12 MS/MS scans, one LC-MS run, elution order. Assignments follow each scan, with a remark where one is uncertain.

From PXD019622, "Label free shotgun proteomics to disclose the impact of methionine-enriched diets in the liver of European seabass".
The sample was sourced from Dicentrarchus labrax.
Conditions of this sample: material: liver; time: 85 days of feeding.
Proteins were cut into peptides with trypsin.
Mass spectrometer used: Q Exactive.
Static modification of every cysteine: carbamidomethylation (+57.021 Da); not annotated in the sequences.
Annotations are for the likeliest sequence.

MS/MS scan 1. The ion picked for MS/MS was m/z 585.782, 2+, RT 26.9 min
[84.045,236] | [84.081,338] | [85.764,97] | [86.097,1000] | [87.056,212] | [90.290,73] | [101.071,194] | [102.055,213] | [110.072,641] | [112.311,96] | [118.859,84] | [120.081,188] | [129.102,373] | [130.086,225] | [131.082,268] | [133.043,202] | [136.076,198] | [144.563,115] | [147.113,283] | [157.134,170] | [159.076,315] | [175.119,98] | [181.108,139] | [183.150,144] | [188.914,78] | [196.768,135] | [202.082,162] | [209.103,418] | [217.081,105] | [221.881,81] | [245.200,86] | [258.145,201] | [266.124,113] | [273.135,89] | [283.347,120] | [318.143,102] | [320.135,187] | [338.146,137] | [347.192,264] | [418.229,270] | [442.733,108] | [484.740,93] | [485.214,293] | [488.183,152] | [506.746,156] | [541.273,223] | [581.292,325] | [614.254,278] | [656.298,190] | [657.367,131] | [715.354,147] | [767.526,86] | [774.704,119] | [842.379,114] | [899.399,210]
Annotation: 147.11 y1+ +K, 541.27 y4+ +HQE, 656.30 y5+ +D, 842.38 y6+ +W, 899.40 y7+ +G, 506.75 y8++ +L, 159.08 b2+ +SA, 129.10 y1-H2O+, 130.09 y1-NH3+, 258.15 y2-H2O+, 131.08 a2+, 84.05 Imm-E-H2O, 84.08 Imm-K-NH3, 86.10 Imm-L/I, 101.07 Imm-Q, 102.06 Imm-E, 110.07 Imm-H
Best hit: SALGWDHQEK (99%)
Calculated mass: 1169.5465 Da | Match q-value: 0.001 | Order not fixed by the main ion series: S1-A2, H7-E9

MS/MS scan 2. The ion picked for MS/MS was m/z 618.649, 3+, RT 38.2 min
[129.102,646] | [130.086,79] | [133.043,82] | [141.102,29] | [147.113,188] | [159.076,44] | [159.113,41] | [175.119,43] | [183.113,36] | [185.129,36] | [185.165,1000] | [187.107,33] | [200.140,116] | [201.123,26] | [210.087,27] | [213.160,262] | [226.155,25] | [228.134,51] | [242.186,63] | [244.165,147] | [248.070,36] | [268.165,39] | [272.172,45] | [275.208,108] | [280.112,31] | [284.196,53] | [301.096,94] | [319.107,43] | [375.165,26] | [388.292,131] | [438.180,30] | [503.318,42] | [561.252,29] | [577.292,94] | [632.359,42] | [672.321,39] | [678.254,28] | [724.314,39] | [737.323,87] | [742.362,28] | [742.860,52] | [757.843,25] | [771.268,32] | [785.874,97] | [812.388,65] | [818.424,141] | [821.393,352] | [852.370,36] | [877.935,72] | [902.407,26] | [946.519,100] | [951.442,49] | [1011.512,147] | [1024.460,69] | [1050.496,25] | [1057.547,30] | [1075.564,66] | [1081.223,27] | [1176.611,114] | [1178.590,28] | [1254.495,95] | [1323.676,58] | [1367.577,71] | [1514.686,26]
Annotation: 147.11 y1+ +K, 275.21 y2+ +K, 388.29 y3+ +L, 503.32 y4+ +D, 632.36 y5+ +E, 818.42 y7+ +GE, 946.52 y8+ +K, 1075.56 y9+ +E, 1176.61 y10+ +T, 1323.68 y11+ +F, 742.36 y12++ +C, 785.87 y13++ +S, 821.39 y14++ +A, 877.94 y15++ +I, 213.16 b2+ +VI, 284.20 b3+ +A, 129.10 y1-H2O+, 130.09 y1-NH3+, 1057.55 y9-H2O+, 812.39 y14-H2O++, 185.17 a2+, 159.08 int AS, 185.13 int IA, 242.19 int LK, 248.07 int SC, 301.10 int ASC-H2O, 319.11 int ASC, 133.04 Imm-C(cam)
Best hit: VIASCFTEKGEEDLKK (99%)
Calculated mass: 1852.9241 Da | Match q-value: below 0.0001 | Order not fixed by the main ion series: G10-E11

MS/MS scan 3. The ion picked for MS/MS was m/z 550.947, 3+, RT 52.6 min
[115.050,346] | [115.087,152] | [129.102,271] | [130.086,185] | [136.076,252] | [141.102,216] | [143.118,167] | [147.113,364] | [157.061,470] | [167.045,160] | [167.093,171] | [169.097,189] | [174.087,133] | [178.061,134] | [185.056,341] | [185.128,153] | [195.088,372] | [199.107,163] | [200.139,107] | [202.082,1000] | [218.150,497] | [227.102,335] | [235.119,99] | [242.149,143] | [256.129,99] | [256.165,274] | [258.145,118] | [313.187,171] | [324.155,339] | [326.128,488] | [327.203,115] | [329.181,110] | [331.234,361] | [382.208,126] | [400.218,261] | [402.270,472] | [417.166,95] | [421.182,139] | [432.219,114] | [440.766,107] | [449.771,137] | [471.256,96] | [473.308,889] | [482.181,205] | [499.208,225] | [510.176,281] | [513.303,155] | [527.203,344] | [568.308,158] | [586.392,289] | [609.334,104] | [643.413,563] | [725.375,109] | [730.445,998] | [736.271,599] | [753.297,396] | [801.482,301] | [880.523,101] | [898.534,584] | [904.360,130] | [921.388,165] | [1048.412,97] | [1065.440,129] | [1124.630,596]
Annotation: 147.11 y1+ +K, 218.15 y2+ +A, 331.23 y3+ +L, 402.27 y4+ +A, 473.31 y5+ +A, 586.39 y6+ +L, 643.41 y7+ +G, 730.45 y8+ +S, 801.48 y9+ +A, 898.53 y10+ +P, 449.77 y10++, 1124.63 y12+ +PE, 725.38 y15++ +MGH, 202.08 b2+ +SN, 527.20 b5+ +MGH, 753.30 b7+ +PE, 921.39 b9+ +PA, 1065.44 b11+ +SG, 129.10 y1-H2O+, 130.09 y1-NH3+, 200.14 y2-H2O+, 880.52 y10-H2O+, 440.77 y10-H2O++, 185.06 b2-NH3+, 510.18 b5-NH3+, 736.27 b7-NH3+, 417.17 b8-NH3++, 904.36 b9-NH3+, 1048.41 b11-NH3+, 174.09 a2+, 499.21 a5+, 141.10 int PA-CO, 167.09 int GH-CO, 169.10 int PA, 185.13 int LA, 195.09 int GH, 199.11 int PE-CO, 227.10 int PE, 235.12 int HP, 242.15 int GLA, 256.13 int PAS, 256.17 int LAA, 258.15 int SGL, 313.19 int GLAA, 324.16 int PEP, 326.13 int MGH, 327.20 int AALA, 329.18 int ASGL, 421.18 int GHPE
Best hit: SNMGHPEPASGLAALAK (99%)
Calculated mass: 1649.8195 Da | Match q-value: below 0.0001 | Order not fixed by the main ion series: S1-N2, M3-H5, P6-E7

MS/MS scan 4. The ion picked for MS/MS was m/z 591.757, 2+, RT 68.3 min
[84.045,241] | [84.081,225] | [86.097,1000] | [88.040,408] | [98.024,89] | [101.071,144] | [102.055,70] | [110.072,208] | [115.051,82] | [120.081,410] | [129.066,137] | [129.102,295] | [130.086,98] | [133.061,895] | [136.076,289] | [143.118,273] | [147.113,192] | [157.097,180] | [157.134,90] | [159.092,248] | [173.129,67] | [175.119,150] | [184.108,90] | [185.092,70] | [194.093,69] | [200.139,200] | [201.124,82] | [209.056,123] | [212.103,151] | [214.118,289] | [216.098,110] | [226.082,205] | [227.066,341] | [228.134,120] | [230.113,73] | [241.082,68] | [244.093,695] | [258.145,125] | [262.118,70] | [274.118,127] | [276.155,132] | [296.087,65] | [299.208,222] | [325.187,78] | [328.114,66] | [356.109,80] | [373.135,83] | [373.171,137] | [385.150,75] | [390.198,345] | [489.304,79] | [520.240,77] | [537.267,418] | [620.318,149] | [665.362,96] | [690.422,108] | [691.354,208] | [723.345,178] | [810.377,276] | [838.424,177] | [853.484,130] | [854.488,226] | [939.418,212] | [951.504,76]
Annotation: 147.11 y1+ +K, 276.16 y2+ +E, 390.20 y3+ +N, 537.27 y4+ +F, 723.35 y5+ +W, 810.38 y6+ +S, 939.42 y7+ +E, 244.09 b2+ +DQ, 373.14 b3+ +E, 129.10 y1-H2O+, 130.09 y1-NH3+, 258.15 y2-H2O+, 373.17 y3-NH3+, 520.24 y4-NH3+, 226.08 b2-H2O+, 227.07 b2-NH3+, 356.11 b3-NH3+, 88.04 a1+, 216.10 a2+, 84.05 Imm-E-H2O, 84.08 Imm-K-NH3, 101.07 Imm-Q, 102.06 Imm-E, 120.08 Imm-F, 159.09 Imm-W
Best hit: DQESWFNEK (99%)
Calculated mass: 1181.4989 Da | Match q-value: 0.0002 | Order not fixed by the main ion series: D1-Q2
Another precursor seems to contribute: QTLFASQVMR, 2+, precursor 590.81. Ions: 175.12 y1+, 230.11 b2+, 620.32 y5+, 691.35 y6+, 838.42 y7+, 951.50 y8+

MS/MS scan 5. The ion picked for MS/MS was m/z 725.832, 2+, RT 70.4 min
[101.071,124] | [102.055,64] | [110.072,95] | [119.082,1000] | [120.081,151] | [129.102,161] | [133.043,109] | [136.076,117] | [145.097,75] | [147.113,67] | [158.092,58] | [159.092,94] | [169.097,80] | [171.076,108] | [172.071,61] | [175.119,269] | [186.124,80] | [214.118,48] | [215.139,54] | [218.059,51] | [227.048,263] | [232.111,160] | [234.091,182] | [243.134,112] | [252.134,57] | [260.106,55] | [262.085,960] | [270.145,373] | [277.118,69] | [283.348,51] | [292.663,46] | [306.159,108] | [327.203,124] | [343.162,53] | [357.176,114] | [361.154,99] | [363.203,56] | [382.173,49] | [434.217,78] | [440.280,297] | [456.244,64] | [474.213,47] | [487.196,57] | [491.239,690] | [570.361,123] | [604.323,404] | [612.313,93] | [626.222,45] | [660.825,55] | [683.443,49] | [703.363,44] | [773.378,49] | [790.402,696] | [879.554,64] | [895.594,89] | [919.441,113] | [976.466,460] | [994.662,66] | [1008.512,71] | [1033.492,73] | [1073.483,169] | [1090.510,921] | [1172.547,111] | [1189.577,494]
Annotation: 175.12 y1+ +R, 306.16 y2+ +M, 434.22 y3+ +Q, 491.24 y4+ +G, 604.32 y5+ +I, 790.40 y6+ +W, 919.44 y7+ +E, 976.47 y8+ +G, 1090.51 y9+ +N, 1189.58 y10+ +V, 262.09 b2+ +TC, 361.15 b3+ +V, 158.09 y1-NH3+, 474.21 y4-NH3+, 773.38 y6-NH3+, 1073.48 y9-NH3+, 1172.55 y10-NH3+, 234.09 a2+, 172.07 int NG, 186.12 int VN-CO, 214.12 int VN, 232.11 int CV-CO, 260.11 int CV, 487.20 int NGEW, 101.07 Imm-Q, 102.06 Imm-E, 133.04 Imm-C(cam), 159.09 Imm-W
Best hit: TCVNGEWIGQMR (99%)
Calculated mass: 1449.6493 Da | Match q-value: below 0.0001 | Order not fixed by the main ion series: T1-C2

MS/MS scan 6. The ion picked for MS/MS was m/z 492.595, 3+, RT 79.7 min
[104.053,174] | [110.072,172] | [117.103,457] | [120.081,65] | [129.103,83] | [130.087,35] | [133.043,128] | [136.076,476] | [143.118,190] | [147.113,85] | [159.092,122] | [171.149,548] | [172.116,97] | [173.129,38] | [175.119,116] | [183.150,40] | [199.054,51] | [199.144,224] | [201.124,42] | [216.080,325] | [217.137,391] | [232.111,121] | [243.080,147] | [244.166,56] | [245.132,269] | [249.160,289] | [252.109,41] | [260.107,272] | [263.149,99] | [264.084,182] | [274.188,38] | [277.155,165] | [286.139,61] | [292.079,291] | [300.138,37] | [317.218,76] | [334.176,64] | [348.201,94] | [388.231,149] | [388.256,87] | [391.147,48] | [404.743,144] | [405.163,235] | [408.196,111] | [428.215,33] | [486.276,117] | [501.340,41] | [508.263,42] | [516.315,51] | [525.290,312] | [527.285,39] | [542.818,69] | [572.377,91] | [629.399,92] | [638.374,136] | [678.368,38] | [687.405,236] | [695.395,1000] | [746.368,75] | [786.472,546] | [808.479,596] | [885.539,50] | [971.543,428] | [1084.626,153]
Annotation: 175.12 y1+ +R, 274.19 y2+ +V, 388.23 y3+ +N, 525.29 y4+ +H, 263.15 y4++, 638.37 y5+ +L, 695.40 y6+ +G, 348.20 y6++, 808.48 y7+ +L, 404.74 y7++, 971.54 y8+ +Y, 486.28 y8++, 1084.63 y9+ +L, 542.82 y9++, 260.11 b2+ +VC, 391.15 b3+ +M, 508.26 y4-NH3+, 678.37 y6-NH3+, 232.11 a2+, 217.14 int ML-CO, 245.13 int ML, 249.16 int LY-CO, 252.11 int HN, 264.08 int CM-CO, 277.16 int LY, 292.08 int CM, 334.18 int YLG, 405.16 int CML, 408.20 int MLY, 104.05 Imm-M, 110.07 Imm-H, 133.04 Imm-C(cam), 136.08 Imm-Y
Best hit: VCMLYLGLHNVR with an M+1 precursor (90%)
Calculated mass: 1473.7585 Da | Order not fixed by the main ion series: V1-C2
Another precursor seems to contribute: VVVDALAGLK, 2+, precursor 492.81. Ions: 147.11 y1+, 199.14 b2+, 317.22 y3+, 388.26 y4+, 501.34 y5+, 572.38 y6+, 687.41 y7+, 786.47 y8+, 885.54 y9+

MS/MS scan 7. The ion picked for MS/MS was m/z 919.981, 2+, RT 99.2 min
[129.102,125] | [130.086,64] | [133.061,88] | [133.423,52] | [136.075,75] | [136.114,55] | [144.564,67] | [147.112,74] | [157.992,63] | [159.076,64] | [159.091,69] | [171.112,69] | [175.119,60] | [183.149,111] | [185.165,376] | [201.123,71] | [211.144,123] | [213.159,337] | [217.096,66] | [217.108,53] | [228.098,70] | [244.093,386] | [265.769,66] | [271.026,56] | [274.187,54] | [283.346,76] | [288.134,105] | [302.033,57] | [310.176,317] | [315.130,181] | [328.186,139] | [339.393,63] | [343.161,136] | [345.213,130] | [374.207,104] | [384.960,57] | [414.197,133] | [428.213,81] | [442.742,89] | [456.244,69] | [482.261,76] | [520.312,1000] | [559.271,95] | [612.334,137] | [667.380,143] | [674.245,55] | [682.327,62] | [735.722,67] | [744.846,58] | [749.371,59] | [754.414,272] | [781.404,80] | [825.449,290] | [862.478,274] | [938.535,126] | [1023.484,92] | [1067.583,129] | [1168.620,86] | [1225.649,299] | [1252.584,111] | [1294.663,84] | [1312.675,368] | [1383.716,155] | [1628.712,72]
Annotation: 147.11 y1+ +K, 310.18 y2+ +Y, 520.31 y4+ +PI, 667.38 y5+ +F, 754.41 y6+ +S, 825.45 y7+ +A, 938.54 y8+ +I, 1067.58 y9+ +E, 1168.62 y10+ +T, 1225.65 y11+ +G, 1312.68 y12+ +S, 1383.72 y13+ +A, 213.16 b2+ +IV, 328.19 b3+ +D, 456.24 b4+ +Q, 129.10 y1-H2O+, 130.09 y1-NH3+, 1294.66 y12-H2O+, 185.17 a2+, 159.08 int AS, 183.15 int PI-CO, 211.14 int PI, 244.09 int DQ, 315.13 int DQA, 343.16 int VDQ, 374.21 int PIY, 414.20 int VDQA, 136.08 Imm-Y
Best hit: IVDQASGTEIASFPIYK (99%)
Calculated mass: 1837.9462 Da | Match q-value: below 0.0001 | Order not fixed by the main ion series: I1-V2, P14-I15

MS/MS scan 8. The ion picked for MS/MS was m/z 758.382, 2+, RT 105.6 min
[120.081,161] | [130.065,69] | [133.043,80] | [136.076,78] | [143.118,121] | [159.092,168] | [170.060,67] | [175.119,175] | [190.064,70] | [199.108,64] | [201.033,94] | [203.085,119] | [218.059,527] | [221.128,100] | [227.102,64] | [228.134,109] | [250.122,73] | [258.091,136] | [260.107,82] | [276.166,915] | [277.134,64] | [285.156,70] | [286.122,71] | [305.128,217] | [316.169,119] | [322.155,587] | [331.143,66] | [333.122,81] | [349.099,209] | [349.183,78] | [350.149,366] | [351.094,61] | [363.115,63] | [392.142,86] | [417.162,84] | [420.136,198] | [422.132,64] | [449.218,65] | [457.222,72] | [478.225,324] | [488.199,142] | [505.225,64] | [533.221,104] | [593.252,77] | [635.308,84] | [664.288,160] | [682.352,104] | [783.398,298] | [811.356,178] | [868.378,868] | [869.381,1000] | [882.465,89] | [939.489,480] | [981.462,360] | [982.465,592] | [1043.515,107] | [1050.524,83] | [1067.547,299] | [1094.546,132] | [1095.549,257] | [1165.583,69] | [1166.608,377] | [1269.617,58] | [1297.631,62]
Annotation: 175.12 y1+ +R, 349.18 y3+ +SS, 682.35 y6+ +SFV, 783.40 y7+ +T, 882.47 y8+ +V, 939.49 y9+ +G, 1067.55 y10+ +Q, 1166.61 y11+ +V, 350.15 b2+ +WY, 449.22 b3+ +V, 322.16 a2+, 285.16 int VQG, 120.08 Imm-F, 136.08 Imm-Y, 159.09 Imm-W
Best hit: WYVQGVTSFVSSR (99%)
Calculated mass: 1514.7518 Da | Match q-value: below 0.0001 | Order not fixed by the main ion series: W1-Y2, S8-V10

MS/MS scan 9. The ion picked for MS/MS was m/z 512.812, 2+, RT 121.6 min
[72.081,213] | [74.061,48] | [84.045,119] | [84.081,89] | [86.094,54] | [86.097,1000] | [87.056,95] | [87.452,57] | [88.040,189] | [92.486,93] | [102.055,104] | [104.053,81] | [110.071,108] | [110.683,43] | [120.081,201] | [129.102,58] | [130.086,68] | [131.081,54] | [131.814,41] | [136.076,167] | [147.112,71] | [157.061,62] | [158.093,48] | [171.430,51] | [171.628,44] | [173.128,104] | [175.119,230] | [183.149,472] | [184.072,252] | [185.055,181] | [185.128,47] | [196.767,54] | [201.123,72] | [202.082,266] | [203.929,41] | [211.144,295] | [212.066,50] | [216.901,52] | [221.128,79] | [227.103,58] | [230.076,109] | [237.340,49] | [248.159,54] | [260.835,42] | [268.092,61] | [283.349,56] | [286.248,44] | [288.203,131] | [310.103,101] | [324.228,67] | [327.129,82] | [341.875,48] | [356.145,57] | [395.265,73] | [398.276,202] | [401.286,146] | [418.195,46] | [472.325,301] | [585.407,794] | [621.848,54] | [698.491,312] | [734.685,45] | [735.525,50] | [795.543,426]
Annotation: 175.12 y1+ +R, 288.20 y2+ +L, 401.29 y3+ +L, 472.33 y4+ +A, 585.41 y5+ +L, 698.49 y6+ +L, 795.54 y7+ +P, 398.28 y7++, 230.08 b2+ +ND, 327.13 b3+ +P, 158.09 y1-NH3+, 212.07 b2-H2O+, 310.10 b3-NH3+, 87.06 a1+, 202.08 a2+, 183.15 int PL-CO, 185.13 int LA, 211.14 int PL, 324.23 int PLL, 395.27 int PLLA, 86.10 Imm-L/I, 88.04 Imm-D
Best hit: NDPLLALLR (99%)
Calculated mass: 1023.6077 Da | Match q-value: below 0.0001 | Order not fixed by the main ion series: N1-D2

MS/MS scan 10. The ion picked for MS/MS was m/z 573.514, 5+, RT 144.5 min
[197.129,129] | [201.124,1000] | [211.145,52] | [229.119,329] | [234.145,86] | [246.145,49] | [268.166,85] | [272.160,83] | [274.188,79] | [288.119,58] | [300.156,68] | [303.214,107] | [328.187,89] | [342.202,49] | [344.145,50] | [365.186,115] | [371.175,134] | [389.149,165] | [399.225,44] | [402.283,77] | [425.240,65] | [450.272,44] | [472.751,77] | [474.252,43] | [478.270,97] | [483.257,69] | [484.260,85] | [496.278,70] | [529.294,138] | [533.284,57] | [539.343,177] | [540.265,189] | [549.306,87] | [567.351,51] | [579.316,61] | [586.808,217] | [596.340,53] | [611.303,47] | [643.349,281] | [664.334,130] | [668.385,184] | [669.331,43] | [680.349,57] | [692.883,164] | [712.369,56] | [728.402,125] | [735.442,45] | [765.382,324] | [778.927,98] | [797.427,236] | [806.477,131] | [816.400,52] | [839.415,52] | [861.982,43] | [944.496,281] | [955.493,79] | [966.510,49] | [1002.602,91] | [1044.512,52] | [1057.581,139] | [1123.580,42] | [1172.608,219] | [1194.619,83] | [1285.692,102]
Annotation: 303.21 y2+ +RK, 402.28 y3+ +V, 539.34 y4+ +H, 668.39 y5+ +E, 797.43 y6+ +E, 944.50 y7+ +F, 472.75 y7++, 1057.58 y8+ +L, 529.29 y8++, 1172.61 y9+ +D, 586.81 y9++, 1285.69 y10+ +I, 643.35 y10++, 692.88 y11++ +V, 728.40 y12++ +A, 778.93 y13++ +T, 229.12 b2+ +DI, 389.15 b3+ +C, 712.37 b6+ +PIL, 955.49 b8+ +KD, 1123.58 b10+ +PA, 1194.62 b11+ +A, 861.98 y15-H2O++, 201.12 a2+, 211.15 int PI, 272.16 int TAV, 328.19 int VID, 342.20 int IDL, 371.18 int ICP, 399.23 int AVID, 484.26 int ICPI, 567.35 int PILKD
Best hit: DICPILKDPAALTAVIDLFEEHVRK (99%)
Calculated mass: 2862.5314 Da | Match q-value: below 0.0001 | Order not fixed by the main ion series: D1-I2, P4-L6, K7-D8, P9-A10, R24-K25

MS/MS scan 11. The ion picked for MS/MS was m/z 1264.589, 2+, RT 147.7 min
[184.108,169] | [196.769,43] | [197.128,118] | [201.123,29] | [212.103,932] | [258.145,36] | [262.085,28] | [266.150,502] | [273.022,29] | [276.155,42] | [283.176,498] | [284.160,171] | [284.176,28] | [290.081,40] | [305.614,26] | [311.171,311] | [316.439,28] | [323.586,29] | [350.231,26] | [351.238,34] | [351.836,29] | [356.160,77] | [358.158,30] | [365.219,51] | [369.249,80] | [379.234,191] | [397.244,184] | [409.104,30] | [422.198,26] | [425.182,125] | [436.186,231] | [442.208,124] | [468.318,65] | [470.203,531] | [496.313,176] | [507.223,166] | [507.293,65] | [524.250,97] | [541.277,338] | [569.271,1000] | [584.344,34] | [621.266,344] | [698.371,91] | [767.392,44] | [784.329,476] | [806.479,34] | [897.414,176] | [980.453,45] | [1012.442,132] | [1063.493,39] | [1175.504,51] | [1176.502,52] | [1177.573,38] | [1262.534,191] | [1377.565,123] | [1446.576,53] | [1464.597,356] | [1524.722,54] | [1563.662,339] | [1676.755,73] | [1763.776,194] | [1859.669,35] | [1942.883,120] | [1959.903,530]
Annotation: 276.16 y2+ +EK, 436.19 y3+ +C, 507.22 y4+ +A, 621.27 y5+ +N, 784.33 y6+ +Y, 897.41 y7+ +I, 1012.44 y8+ +D, 1175.50 y9+ +Y, 1262.53 y10+ +S, 1377.57 y11+ +D, 1464.60 y12+ +S, 1563.66 y13+ +V, 1676.76 y14+ +I, 1763.78 y15+ +S, 1959.90 y17+ +PV, 980.45 y17++, 356.16 b3+ +(pyro)-QFP, 470.20 b4+ +N, 569.27 b5+ +V, 258.15 y2-H2O+, 1446.58 y12-H2O+, 1942.88 y17-NH3+, 442.21 a4+, 541.28 a5+, 184.11 int PN-CO, 197.13 int VP, 201.12 int SI, 212.10 int PN, 262.09 int CE-CO, 266.15 int PVS-H2O, 284.16 int PVS, 290.08 int CE, 311.17 int PNV, 397.24 int PVSI, 496.31 int PVSIV, 507.29 int PNVPV, 1176.50 y9+ 13C
Best hit: (pyro)-QFPNVPVSIVSDSYDIYNACEK (99%)
Calculated mass: 2527.1577 Da | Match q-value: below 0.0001 | Order not fixed by the main ion series: Q1-P3, P6-V7, E21-K22

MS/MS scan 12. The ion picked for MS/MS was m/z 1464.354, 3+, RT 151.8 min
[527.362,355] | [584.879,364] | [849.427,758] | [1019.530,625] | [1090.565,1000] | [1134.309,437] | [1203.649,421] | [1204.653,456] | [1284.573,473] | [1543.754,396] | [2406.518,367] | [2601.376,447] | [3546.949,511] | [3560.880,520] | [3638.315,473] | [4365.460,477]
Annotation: 849.43 y8+, 1019.53 y10+ +GL, 1090.57 y11+ +A, 1203.65 y12+ +L, 1284.57 b11+, 1204.65 y12+ 13C
Best hit: YLGQEEAQHIDEELFSEYGFSVDQLMELAGLSCATAIAR (60%) or something else (40%)